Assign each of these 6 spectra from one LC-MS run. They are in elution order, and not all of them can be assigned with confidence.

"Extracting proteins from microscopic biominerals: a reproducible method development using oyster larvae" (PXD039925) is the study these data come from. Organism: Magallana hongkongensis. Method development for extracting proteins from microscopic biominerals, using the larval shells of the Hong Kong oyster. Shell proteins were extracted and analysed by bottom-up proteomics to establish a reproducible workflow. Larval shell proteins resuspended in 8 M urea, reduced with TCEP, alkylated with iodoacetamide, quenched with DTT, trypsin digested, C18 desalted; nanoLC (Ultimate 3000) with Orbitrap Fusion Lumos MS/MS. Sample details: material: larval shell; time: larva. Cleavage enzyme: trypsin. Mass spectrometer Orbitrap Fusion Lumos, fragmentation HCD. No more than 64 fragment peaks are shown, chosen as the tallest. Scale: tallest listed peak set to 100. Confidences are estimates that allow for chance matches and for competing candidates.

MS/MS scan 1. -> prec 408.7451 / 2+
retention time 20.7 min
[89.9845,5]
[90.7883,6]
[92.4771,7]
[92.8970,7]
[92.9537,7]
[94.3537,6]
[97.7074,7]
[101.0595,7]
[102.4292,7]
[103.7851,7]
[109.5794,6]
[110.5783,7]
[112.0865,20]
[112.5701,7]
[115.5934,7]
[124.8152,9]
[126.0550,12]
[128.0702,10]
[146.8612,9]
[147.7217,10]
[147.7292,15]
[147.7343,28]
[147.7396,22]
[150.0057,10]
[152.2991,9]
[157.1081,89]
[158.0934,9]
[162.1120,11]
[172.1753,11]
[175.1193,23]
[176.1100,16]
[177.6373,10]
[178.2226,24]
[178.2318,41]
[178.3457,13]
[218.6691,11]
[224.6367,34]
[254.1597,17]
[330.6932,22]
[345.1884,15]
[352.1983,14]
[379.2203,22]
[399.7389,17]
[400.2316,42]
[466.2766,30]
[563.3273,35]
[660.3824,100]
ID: RPPPPPR, leaning, 80%
Precursor neutral mass: 815.476 Da
Ions assigned: 112.0865 immonium R-NH3 | 157.1081 y1-H2O | 158.0934 y1-NH3 | 175.1193 y1 | 224.6367 b4++ | 254.1597 b2 | 330.6932 y6++ | 352.1983 y3-NH3 | 399.7389 parent-H2O++ | 400.2316 parent-NH3++ | 466.2766 y4 | 563.3273 y5 | 660.3824 y6

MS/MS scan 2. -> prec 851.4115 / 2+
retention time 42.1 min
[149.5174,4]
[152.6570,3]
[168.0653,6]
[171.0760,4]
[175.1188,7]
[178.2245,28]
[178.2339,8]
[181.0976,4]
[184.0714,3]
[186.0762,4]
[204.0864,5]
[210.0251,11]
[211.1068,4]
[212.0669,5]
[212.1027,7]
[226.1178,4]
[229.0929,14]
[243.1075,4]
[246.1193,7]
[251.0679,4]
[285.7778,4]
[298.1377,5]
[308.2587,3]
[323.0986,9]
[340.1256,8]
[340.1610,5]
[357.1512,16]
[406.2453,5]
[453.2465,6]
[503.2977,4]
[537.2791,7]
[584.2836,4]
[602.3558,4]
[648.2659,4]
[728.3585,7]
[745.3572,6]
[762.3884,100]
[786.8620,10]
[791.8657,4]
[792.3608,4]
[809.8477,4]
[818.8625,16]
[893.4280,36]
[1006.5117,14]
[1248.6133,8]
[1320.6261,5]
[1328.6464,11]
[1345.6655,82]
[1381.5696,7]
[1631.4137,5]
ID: NNQPNQLMPQTFNR, confident, 99%
Calculated monoisotopic mass: 1700.8053 Da
Share of listed intensity explained: 66%
Precursor neutral mass: 1700.808 Da
Ions assigned: 175.1188 y1 | 212.0669 b2-NH3 | 212.1027 int. PN | 226.1178 int. QP | 229.0929 b2 | 243.1075 int. NQ | 340.1256 b3-NH3 | 340.1610 int. NQP | 357.1512 b3 | 453.2465 int. PNQL | 537.2791 y4 | 584.2836 int. PNQLM | 728.3585 y12-H2O++ | 745.3572 y6-NH3 | 762.3884 y6 | 792.3608 b7-NH3 | 893.4280 y7 | 1006.5117 y8 | 1248.6133 y10 | 1328.6464 y11-NH3 | 1345.6655 y11

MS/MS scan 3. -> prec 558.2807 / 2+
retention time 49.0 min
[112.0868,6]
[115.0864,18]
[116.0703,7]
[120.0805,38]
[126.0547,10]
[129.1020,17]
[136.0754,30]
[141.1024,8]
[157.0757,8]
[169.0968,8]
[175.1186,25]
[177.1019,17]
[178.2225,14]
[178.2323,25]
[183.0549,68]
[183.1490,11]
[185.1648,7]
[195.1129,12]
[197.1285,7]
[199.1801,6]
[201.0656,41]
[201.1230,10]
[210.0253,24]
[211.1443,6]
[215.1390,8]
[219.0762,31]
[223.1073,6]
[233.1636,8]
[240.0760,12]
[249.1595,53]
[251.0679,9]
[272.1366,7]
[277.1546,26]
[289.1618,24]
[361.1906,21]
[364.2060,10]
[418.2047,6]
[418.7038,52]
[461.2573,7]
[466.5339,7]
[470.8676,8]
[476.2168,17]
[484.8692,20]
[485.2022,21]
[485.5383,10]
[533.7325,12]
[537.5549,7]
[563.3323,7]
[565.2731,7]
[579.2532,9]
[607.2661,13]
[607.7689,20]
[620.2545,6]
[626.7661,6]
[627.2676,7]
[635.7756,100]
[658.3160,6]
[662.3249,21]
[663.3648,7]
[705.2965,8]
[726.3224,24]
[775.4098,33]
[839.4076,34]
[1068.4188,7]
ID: LYLFM(ox)QER, leaning, 70%
Precursor neutral mass: 1114.547 Da
Ions assigned: 112.0868 immonium R-NH3 | 120.0805 immonium F | 136.0754 immonium Y | 175.1186 y1 | 249.1595 a2 | 277.1546 b2 | 579.2532 y4 | 662.3249 y5-CH4SO | 726.3224 y5 | 775.4098 y6-CH4SO | 839.4076 y6

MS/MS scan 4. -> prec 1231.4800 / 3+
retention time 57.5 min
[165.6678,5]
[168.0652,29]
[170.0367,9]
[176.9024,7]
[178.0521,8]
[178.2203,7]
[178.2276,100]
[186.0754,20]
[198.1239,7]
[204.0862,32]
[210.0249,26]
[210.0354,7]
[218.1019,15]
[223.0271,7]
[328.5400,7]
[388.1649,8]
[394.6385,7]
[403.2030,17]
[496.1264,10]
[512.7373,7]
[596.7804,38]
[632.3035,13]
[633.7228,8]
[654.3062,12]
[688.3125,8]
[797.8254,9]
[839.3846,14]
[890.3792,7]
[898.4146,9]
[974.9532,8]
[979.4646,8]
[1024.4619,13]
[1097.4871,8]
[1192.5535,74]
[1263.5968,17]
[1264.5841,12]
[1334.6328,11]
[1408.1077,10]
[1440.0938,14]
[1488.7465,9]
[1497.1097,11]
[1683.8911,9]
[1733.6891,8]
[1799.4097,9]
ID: unknown
Precursor neutral mass: 3691.418 Da

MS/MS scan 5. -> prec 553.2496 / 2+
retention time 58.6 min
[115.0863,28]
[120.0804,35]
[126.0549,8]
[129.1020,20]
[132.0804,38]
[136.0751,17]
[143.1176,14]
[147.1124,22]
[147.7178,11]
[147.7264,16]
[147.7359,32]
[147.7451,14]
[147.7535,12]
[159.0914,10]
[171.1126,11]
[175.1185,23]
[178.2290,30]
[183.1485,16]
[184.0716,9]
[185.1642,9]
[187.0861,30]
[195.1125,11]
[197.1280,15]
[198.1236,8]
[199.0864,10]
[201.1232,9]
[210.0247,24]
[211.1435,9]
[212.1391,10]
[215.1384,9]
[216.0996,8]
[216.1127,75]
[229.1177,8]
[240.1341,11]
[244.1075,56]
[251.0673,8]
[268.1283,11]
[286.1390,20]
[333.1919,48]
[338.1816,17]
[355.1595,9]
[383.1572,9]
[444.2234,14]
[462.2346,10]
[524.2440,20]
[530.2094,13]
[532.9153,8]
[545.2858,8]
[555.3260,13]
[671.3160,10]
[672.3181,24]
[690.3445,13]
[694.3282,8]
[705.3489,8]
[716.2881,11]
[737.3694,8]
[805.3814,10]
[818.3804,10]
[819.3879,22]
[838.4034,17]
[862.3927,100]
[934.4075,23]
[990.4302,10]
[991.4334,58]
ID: GWGDDIEWK, fairly confident, 95%
Calculated monoisotopic mass: 1104.4876 Da
Share of listed intensity explained: 30%
Precursor neutral mass: 1104.485 Da
Ions assigned: 129.1020 y1-H2O | 147.1124 y1 | 159.0914 immonium W | 216.1127 a2 | 244.1075 b2 | 333.1919 y2 | 444.2234 y3-H2O | 462.2346 y3 | 690.3445 y5 | 862.3927 y7

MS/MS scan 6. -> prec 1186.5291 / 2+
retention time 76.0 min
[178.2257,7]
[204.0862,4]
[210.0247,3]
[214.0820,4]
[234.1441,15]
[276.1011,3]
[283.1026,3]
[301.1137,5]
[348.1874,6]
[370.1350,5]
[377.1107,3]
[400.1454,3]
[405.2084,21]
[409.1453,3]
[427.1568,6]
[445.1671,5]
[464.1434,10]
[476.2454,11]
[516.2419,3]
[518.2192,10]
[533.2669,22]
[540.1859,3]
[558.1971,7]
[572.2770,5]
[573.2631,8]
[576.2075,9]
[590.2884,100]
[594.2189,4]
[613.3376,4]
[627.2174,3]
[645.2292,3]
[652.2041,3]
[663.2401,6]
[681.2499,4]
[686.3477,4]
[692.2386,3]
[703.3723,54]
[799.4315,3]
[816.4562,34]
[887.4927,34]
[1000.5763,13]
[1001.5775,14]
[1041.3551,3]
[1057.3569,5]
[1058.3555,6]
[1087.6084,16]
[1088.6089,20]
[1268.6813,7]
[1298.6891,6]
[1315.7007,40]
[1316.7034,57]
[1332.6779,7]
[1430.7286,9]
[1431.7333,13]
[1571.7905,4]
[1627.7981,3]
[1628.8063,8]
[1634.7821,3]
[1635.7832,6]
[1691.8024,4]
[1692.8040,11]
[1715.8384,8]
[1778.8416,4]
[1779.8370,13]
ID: GSASSGM(ox)SGGM(ox)DPMSLALLGGAGNSK, confident, 99%
Calculated monoisotopic mass: 2371.0454 Da
Share of listed intensity explained: 77%
Precursor neutral mass: 2371.044 Da
Ions assigned: 234.1441 y2 | 348.1874 y3 | 377.1107 int. GGM(ox)D | 405.2084 y4 | 476.2454 y5 | 516.2419 y6-NH3 | 533.2669 y6 | 572.2770 y7-H2O | 573.2631 y7-NH3 | 576.2075 b7-H2O | 590.2884 y7 | 594.2189 b7 | 613.3376 int. PMSLAL | 663.2401 b8-H2O | 681.2499 b8 | 686.3477 y8-NH3 | 703.3723 y8 | 799.4315 y9-NH3 | 816.4562 y9 | 887.4927 y10 | 1000.5763 y11 | 1001.5775 y11 iso1 | 1057.3569 b12 | 1058.3555 b12 iso1 | 1087.6084 y12 | 1088.6089 y12 iso1 | 1315.7007 y14 | 1316.7034 y14 iso1 | 1430.7286 y15 | 1431.7333 y15 iso1 | 1627.7981 y18-CH4SO | 1634.7821 y17 | 1691.8024 y18 | 1778.8416 y19